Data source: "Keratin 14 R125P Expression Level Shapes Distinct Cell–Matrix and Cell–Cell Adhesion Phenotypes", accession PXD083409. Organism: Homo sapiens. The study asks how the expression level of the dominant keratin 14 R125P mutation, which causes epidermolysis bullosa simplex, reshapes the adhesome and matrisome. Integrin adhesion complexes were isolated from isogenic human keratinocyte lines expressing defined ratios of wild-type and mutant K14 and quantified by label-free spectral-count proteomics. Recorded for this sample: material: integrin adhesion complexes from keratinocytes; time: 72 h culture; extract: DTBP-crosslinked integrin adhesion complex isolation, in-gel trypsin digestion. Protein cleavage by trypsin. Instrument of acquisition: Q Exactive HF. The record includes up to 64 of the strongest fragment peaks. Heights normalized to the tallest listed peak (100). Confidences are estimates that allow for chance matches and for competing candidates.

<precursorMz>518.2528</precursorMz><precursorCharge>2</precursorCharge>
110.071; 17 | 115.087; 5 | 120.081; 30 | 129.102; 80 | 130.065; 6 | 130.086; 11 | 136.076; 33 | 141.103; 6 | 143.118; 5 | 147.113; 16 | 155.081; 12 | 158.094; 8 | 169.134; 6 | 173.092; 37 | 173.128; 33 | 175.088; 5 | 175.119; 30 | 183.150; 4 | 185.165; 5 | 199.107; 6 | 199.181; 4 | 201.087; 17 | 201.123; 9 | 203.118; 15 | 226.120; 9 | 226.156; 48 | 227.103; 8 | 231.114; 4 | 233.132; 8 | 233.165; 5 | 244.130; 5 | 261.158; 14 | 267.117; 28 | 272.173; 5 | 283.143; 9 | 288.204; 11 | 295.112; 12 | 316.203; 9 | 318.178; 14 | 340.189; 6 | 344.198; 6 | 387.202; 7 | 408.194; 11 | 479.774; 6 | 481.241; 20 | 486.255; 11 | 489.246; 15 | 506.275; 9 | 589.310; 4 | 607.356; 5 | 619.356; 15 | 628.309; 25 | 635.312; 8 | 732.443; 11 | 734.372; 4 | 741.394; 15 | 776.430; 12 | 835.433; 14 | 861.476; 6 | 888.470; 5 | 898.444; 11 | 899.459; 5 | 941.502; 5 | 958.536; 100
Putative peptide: M[Oxidation]FIFYGNK
Estimated confidence: fair, 65%
Not ruled out: MYLFYGNK, speculative, 35%
Different peptides fit this precursor.
Precursor neutral mass: 1034.491 Da
Annotation (top candidate):
110.071; 17 ? | 115.087; 5 ? | 120.081; 30 F immonium | 129.102; 80 y1-H2O | 130.065; 6 ? | 130.086; 11 y1-NH3 | 136.076; 33 Y immonium | 141.103; 6 ? | 143.118; 5 ? | 147.113; 16 y1 | 155.081; 12 ? | 158.094; 8 ? | 169.134; 6 ? | 173.092; 37 ? | 173.128; 33 ? | 175.088; 5 ? | 175.119; 30 ? | 183.150; 4 ? | 185.165; 5 ? | 199.107; 6 ? | 199.181; 4 ? | 201.087; 17 ? | 201.123; 9 ? | 203.118; 15 ? | 226.120; 9 ? | 226.156; 48 ? | 227.103; 8 ? | 231.114; 4 b2-CH4SO | 233.132; 8 ? | 233.165; 5 ? | 244.130; 5 y2-NH3 | 261.158; 14 y2 | 267.117; 28 a2 | 272.173; 5 ? | 283.143; 9 ? | 288.204; 11 ? | 295.112; 12 b2 | 316.203; 9 ? | 318.178; 14 y3 | 340.189; 6 ? | 344.198; 6 b3-CH4SO | 387.202; 7 ? | 408.194; 11 b3 | 479.774; 6 ? | 481.241; 20 y4 | 486.255; 11 parent-CH4SO 2+ | 489.246; 15 ? | 506.275; 9 ? | 589.310; 4 ? | 607.356; 5 ? | 619.356; 15 ? | 628.309; 25 y5 | 635.312; 8 ? | 732.443; 11 ? | 734.372; 4 ? | 741.394; 15 y6 | 776.430; 12 ? | 835.433; 14 ? | 861.476; 6 ? | 888.470; 5 y7 | 898.444; 11 ? | 899.459; 5 ? | 941.502; 5 ? | 958.536; 100 ?